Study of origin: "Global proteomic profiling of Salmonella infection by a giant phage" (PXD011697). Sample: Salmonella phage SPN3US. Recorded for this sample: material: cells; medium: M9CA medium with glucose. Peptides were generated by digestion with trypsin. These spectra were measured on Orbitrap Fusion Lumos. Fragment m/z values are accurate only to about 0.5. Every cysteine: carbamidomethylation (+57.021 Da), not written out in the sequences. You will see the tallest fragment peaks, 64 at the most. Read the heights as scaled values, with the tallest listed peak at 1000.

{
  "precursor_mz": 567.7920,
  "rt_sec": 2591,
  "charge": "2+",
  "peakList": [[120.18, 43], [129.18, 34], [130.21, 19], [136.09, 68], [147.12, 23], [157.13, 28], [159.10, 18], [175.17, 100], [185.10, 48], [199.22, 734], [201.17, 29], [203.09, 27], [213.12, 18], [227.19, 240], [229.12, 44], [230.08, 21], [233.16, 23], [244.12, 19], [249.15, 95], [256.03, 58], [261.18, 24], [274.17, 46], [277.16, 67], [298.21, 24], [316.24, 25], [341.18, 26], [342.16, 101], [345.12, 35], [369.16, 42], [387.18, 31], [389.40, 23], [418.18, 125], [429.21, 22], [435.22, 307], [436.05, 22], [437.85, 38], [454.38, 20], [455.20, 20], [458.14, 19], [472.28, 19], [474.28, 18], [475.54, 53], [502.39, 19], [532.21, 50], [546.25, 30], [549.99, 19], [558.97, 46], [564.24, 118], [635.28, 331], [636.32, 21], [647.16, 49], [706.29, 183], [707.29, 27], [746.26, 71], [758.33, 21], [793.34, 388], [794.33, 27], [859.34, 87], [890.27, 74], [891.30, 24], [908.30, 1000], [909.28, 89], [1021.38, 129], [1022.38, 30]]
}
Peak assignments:
  175.17 y1 +R
  435.22 y3 +PY
  564.24 y4 +E
  635.28 y5 +A
  706.29 y6 +A
  793.34 y7 +S
  908.30 y8 +D
  1021.38 y9 +L
  227.19 b2 +LL
  342.16 b3 +D
  429.21 b4 +S
  157.13 y1-H2O
  418.18 y3-NH3
  546.25 y4-H2O
  890.27 y8-H2O
  199.22 a2
  136.09 immonium Y
  436.05 y3 13C
  636.32 y5 13C
  707.29 y6 13C
  794.33 y7 13C
  909.28 y8 13C
  1022.38 y9 13C
Peptide matches:
#1 LLDSAAEPYR - 0.99
Modified residues: none | Elemental formula: C50H79N13O17 | Explained intensity: 75% | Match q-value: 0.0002 | Measured neutral mass: 1133.569 Da | Order not fixed by the main ion series: P8-Y9